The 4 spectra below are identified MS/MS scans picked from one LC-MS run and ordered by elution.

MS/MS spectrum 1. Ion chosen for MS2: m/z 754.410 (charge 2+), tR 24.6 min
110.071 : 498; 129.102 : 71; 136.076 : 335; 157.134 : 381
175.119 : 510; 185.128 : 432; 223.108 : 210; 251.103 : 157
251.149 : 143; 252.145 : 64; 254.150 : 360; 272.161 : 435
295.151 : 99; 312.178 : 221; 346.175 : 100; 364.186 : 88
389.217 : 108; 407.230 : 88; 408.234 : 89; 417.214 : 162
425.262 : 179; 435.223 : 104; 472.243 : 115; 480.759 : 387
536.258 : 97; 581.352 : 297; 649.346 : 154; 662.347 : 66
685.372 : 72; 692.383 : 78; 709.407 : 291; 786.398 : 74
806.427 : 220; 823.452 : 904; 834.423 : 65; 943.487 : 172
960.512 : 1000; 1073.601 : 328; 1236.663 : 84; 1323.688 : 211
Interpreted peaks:
175.12 → y1 +R
312.18 → y2 +H
425.26 → y3 +I
581.35 → y5 +GV
709.41 → y6 +Q
823.45 → y7 +N
960.51 → y8 +H
480.76 → y8^2
1073.60 → y9 +L
1236.66 → y10 +Y
1323.69 → y11 +S
662.35 → y11^2
185.13 → b2 +AL
272.16 → b3 +S
435.22 → b4 +Y
685.37 → b6 +LH
295.15 → y2-NH3
408.23 → y3-NH3
692.38 → y6-NH3
806.43 → y7-NH3
943.49 → y8-NH3
472.24 → y8-NH3^2
254.15 → b3-H2O
417.21 → b4-H2O
157.13 → a2
407.23 → a4
223.11 → int. SY-CO
251.10 → int. SY
251.15 → int. LH
346.18 → int. LSY-H2O
364.19 → int. LSY
110.07 → Imm-H
136.08 → Imm-Y
Best hit: ALSYLHNQGVIHR
Match confidence: 99%
Could also be: none found
Elemental formula: C67H106N22O18 | Explained intensity: 93% | Backbone bonds with an ion: 10 of 12

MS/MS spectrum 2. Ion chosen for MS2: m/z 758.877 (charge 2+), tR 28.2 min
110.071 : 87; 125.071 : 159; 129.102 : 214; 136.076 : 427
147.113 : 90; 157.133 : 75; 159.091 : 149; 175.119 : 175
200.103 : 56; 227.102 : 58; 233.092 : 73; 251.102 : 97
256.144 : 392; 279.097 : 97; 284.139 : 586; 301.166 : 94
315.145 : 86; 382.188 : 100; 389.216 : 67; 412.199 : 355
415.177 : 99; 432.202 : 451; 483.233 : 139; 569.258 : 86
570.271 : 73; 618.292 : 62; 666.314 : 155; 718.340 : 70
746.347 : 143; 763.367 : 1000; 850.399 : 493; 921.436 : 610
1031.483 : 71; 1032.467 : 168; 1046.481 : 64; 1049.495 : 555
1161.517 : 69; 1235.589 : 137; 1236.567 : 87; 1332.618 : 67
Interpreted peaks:
175.12 → y1 +R
432.20 → y3 +PC[Carbamidomethyl]
569.26 → y4 +H
666.31 → y5 +P
763.37 → y6 +P
382.19 → y6^2
850.40 → y7 +S
921.44 → y8 +A
1049.50 → y9 +Q
618.29 → y10^2 +W
1332.62 → y11 +P
415.18 → y3-NH3
746.35 → y6-NH3
1031.48 → y9-H2O
1032.47 → y9-NH3
157.13 → a2
200.10 → int. QA
256.14 → int. PW-CO
284.14 → int. PW
315.15 → int. WQ
412.20 → int. PWQ
483.23 → int. APWQ
570.27 → int. PWQAS
110.07 → Imm-H
159.09 → Imm-W
Best hit: LAPWQASPPHPC[Carbamidomethyl]R
Match confidence: 99%
Could also be: none found
Elemental formula: C68H101N21O17S | Explained intensity: 78% | Backbone bonds with an ion: 10 of 12

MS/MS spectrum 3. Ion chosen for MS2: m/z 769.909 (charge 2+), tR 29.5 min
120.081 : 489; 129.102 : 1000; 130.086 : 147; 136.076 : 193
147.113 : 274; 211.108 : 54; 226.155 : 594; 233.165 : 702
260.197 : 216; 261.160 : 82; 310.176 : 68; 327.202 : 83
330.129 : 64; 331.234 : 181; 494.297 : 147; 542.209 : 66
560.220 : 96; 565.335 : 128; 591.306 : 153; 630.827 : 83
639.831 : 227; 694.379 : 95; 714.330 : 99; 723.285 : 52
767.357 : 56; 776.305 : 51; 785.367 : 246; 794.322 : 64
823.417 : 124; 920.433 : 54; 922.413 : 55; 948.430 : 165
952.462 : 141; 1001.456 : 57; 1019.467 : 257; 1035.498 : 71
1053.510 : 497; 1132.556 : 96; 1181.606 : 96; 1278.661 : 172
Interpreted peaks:
147.11 → y1 +K
260.20 → y2 +L
331.23 → y3 +A
494.30 → y4 +Y
565.34 → y5 +A
694.38 → y6 +E
823.42 → y7 +E
952.46 → y8 +E
1053.51 → y9 +T
1181.61 → y10 +K
591.31 → y10^2
1278.66 → y11 +P
639.83 → y11^2
261.16 → b2 +FI
129.10 → y1-H2O
130.09 → y1-NH3
1035.50 → y9-H2O
630.83 → y11-H2O^2
233.17 → a2
226.16 → int. PK
327.20 → int. PKT
330.13 → int. EEA
714.33 → int. PKTEEE
120.08 → Imm-F
136.08 → Imm-Y
Best hit: FIPKTEEEAYALK
Match confidence: 99%
Could also be: none found
Elemental formula: C72H111N15O22 | Explained intensity: 81% | Backbone bonds with an ion: 11 of 12

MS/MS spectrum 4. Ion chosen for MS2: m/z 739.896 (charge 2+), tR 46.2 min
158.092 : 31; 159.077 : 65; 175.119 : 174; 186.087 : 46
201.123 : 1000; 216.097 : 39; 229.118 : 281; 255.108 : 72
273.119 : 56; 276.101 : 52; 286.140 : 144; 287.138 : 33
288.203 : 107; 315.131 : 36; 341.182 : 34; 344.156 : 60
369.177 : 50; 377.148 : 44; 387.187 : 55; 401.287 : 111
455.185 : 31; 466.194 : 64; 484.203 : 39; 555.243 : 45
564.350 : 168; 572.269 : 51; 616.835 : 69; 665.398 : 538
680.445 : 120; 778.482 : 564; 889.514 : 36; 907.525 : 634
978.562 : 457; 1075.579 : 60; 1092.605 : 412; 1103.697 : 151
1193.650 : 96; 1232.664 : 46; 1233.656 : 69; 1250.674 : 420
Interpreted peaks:
175.12 → y1 +R
288.20 → y2 +I
401.29 → y3 +L
564.35 → y4 +Y
665.40 → y5 +T
778.48 → y6 +I
907.53 → y7 +E
978.56 → y8 +A
1092.61 → y9 +N
1193.65 → y10 +T
1250.67 → y11 +G
229.12 → b2 +DI
286.14 → b3 +G
387.19 → b4 +T
572.27 → b6 +NA
158.09 → y1-NH3
889.51 → y7-H2O
1075.58 → y9-NH3
1232.66 → y11-H2O
1233.66 → y11-NH3
616.84 → y11-H2O^2
369.18 → b4-H2O
484.20 → b5-NH3
555.24 → b6-NH3
201.12 → a2
159.08 → int. GT
186.09 → int. NA
216.10 → int. TN
255.11 → int. GTN-H2O
273.12 → int. GTN
315.13 → int. NAE
344.16 → int. GTNA
Best hit: DIGTNAEITYLIR
Match confidence: 99%
Could also be: none found
Elemental formula: C65H107N17O22 | Explained intensity: 92% | Backbone bonds with an ion: 11 of 12

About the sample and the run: Fragmentation used: HCD. These are synthetic peptides, not a digest.